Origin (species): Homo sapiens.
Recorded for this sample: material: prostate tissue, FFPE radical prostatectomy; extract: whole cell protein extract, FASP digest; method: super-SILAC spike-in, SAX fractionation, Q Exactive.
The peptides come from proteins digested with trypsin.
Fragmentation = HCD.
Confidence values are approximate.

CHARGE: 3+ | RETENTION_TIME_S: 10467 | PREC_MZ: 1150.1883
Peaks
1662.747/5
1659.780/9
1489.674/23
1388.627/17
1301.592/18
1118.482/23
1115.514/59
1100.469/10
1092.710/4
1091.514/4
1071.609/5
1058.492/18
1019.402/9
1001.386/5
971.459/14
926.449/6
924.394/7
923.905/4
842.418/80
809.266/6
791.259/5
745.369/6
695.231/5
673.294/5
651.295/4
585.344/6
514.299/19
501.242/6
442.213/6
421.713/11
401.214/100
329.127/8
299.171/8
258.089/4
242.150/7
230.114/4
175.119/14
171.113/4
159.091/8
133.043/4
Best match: STC[Carbamidomethyl]SGDSGGPLVC[Carbamidomethyl]NGVLQGITSWGSEPC[Carbamidomethyl]ALPER
Conf.: 0.99
PTMs: carbamidomethylation on C3, carbamidomethylation on C13 and carbamidomethylation on C28 | Chemical formula: C142H226N42O52S3 | Theoretical neutral mass: 3447.5493 Da | Cleavages seen: 16 of 32 | Source protein: Prostate-specific antigen (KLK3, P07288) | Protein's organism: Homo sapiens | Precursor neutral mass: 3447.543 Da | Residues whose order the peaks leave open: S1-S7, P10-L11, C13-Q18, G19-I20, C28-A29, P31-E32
Peak assignments: 175.119: y1 +R | 401.214: y3 +PE | 514.299: y4 +L | 745.369: y6 +C[Carbamidomethyl]A | 842.418: y7 +P | 421.713: y7++ | 971.459: y8 +E | 1058.492: y9 +S | 1115.514: y10 +G | 1301.592: y11 +W | 651.295: y11++ | 1388.627: y12 +S | 1489.674: y13 +T | 1659.780: y15 +GI | 695.231: b7 | 809.266: b9 +GG | 1019.402: b11 +PL | 1118.482: b12 +V | 791.259: b9-H2O | 1100.469: b12-H2O | 171.113: internal GI | 242.150: internal LQ | 258.089: internal PC[Carbamidomethyl] | 299.171: internal LQG | 329.127: internal PC[Carbamidomethyl]A | 442.213: internal PC[Carbamidomethyl]AL | 133.043: immonium C(cam) | 159.091: immonium W